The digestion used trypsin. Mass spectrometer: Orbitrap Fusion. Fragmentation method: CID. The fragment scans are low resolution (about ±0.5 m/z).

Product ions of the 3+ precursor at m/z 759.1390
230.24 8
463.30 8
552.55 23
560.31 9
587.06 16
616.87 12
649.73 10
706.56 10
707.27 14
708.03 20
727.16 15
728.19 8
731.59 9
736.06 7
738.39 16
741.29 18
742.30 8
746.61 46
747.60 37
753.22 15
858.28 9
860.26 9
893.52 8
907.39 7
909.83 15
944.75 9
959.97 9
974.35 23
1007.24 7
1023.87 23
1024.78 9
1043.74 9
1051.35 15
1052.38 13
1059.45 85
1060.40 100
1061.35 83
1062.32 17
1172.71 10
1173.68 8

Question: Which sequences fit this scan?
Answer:
1. [TMT6plex]-VEVK[TMT6plex]EEK[TMT6plex]PSVSK[TMT6plex] | near certain

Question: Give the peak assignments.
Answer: 463.30 (y2), 552.55 (y6^2), 587.06 (b6^2), 616.87 (y7^2), 649.73 (y4 or y11^3), 746.61 (y5), 753.22 (p-H2O^3), 860.26 (y9^2), 907.39 (b10^2), 909.83 (y10^2), 974.35 (y11^2), 1043.74 (b5), 1172.71 (b6), 1173.68 (b6 13C)

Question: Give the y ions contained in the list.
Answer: y2, y5, y6, y7, y9, y10 and y11.

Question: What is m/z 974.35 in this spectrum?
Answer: m/z 974.35 is y11^2: the last 11 residues (EVKEEKPSVSK), charge 2+.